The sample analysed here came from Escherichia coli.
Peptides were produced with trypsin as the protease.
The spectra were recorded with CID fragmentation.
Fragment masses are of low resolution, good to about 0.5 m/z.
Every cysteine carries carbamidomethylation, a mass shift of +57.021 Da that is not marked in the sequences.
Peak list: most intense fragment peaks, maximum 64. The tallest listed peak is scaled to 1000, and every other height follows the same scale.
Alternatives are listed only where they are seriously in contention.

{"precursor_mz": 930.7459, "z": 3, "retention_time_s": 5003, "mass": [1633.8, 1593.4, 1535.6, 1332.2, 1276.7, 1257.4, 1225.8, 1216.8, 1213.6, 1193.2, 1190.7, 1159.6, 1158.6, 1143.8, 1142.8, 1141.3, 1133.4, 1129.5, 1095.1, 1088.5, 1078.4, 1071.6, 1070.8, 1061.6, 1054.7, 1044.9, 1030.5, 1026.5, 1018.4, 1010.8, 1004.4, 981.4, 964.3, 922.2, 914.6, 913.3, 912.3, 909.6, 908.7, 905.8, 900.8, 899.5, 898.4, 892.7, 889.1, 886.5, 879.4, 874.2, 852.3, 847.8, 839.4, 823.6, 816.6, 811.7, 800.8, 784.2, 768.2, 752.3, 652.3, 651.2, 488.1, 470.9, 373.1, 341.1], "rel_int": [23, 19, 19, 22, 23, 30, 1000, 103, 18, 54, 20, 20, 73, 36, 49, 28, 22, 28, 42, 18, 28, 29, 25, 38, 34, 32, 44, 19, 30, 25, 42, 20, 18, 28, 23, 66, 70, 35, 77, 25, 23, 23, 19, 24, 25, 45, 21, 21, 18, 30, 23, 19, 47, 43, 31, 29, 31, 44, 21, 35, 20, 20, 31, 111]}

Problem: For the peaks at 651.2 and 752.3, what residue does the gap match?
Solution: The step is 101.1; threonine (T) has residue mass 101.0 and matches it.

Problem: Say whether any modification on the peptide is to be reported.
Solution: Yes, list oxidation on M7.

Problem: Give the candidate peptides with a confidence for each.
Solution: NLIPPTM(ox)WGYNDDVQDYTYDPEK (very high)

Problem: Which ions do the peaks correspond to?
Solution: y3 = 373.1; y5 = 651.2; y6 = 752.3; y8 = 1030.5; y16^2+ = 1004.4; y20^2+ = 1225.8; b3 = 341.1; b9 = 1026.5; y20-H2O^2+ or y20-NH3^2+ = 1216.8

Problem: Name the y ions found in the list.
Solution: y3, y5, y6, y8, y16 and y20.

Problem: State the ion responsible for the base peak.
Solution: That's y20^2+ at m/z 1225.8, in other words the last 20 residues (PPTMWGYNDDVQDYTYDPEK), charge 2+.